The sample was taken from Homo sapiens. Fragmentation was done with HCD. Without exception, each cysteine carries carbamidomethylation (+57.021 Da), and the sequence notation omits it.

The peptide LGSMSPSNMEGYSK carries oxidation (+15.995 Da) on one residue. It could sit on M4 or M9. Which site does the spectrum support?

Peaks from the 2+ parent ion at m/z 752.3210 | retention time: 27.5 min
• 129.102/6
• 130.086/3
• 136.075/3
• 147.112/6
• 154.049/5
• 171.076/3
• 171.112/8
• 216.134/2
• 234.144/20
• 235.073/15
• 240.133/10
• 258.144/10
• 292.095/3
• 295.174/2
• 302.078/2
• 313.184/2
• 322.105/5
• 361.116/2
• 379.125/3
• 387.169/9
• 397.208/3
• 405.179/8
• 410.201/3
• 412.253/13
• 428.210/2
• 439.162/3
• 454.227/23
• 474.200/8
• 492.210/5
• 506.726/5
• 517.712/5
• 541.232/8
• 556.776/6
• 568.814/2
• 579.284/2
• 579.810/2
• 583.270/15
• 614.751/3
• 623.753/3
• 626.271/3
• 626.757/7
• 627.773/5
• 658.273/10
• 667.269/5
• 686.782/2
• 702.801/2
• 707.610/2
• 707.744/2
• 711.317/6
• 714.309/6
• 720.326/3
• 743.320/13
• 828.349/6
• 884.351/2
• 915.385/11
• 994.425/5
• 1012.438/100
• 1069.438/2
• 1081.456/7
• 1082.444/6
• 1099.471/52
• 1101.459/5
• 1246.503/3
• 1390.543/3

y8 at 915.385, y9 at 1012.438 and y10 at 1099.471 can be explained by M4 but not by M9. The residue carrying it is M4: LGSM[Oxidation]SPSNMEGYSK.

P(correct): 99%
Assignments: [(147.112, "y1"), (234.144, "y2"), (397.208, "y3"), (454.227, "y4"), (583.270, "y5"), (714.309, "y6"), (828.349, "y7"), (915.385, "y8"), (1012.438, "y9"), (506.726, "y9²⁺"), (1099.471, "y10"), (1246.503, "y11"), (623.753, "y11²⁺"), (667.269, "y12²⁺"), (1390.543, "y13"), (171.112, "b2"), (258.144, "b3"), (405.179, "b4"), (492.210, "b5"), (129.102, "y1-H2O"), (130.086, "y1-NH3"), (216.134, "y2-H2O"), (994.425, "y9-H2O"), (1081.456, "y10-H2O"), (1082.444, "y10-NH3"), (541.232, "y10-H2O²⁺"), (614.751, "y11-H2O²⁺"), (658.273, "y12-H2O²⁺"), (686.782, "y13-H2O²⁺"), (240.133, "b3-H2O"), (387.169, "b4-H2O"), (428.210, "b5-CH4SO"), (474.200, "b5-H2O"), (720.326, "precursor-CH4SO²⁺"), (743.320, "precursor-H2O²⁺"), (235.073, "SM[Oxidation] internal"), (292.095, "GSM[Oxidation] internal"), (322.105, "SM[Oxidation]S internal"), (379.125, "GSM[Oxidation]S internal"), (136.075, "imm(Y)")]